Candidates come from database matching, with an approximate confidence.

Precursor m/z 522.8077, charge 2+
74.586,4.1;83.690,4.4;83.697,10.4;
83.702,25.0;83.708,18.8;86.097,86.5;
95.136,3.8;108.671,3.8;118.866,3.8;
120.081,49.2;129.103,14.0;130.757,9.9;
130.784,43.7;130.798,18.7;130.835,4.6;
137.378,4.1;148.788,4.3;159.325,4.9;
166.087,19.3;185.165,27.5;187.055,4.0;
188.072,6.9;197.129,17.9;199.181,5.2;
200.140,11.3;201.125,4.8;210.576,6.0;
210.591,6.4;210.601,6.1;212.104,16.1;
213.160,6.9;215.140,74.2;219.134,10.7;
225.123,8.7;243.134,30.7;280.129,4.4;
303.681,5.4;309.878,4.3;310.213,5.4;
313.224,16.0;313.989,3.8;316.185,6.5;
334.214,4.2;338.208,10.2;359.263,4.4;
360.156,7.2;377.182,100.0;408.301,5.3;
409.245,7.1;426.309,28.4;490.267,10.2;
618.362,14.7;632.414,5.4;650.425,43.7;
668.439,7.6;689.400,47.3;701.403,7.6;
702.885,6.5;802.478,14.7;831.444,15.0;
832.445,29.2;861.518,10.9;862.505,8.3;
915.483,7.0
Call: ELIAKIPNF, 99%
Formula: C50H81N11O13
Theoretical neutral mass: 1043.6015 Da
Error: -0.7 ppm
Share of listed intensity explained: 62%
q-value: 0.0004
Order taken from the database: E1-L2
Ions assigned: 377.182 [y3]; 86.097 [Imm-L/I]; 215.140 [a2]; 120.081 [Imm-F]; 689.400 [y6]; 650.425 [b6-18]; 243.134 [b2]; 426.309 [int LIAK]; 166.087 [y1]; 212.104 [int PN]; 313.224 [int IAK]; 618.362 [y5]; 802.478 [y7]; 200.140 [int AK]; 861.518 [b8-18]; 338.208 [b3-18]; 490.267 [y4]; 225.123 [b2-18]; 862.505 [b8-17]; 668.439 [b6]; 360.156 [y3-17]; 409.245 [b4-18]; 280.129 [y2]

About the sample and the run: The sample derives from Homo sapiens. Recorded for this sample: material: xenograft tumor from NSG mouse; clinical group: acute myeloid leukemia; extract: MHC class I peptides. The experiment did not involve protease digestion of the sample. Spectra were acquired on Q Exactive HF.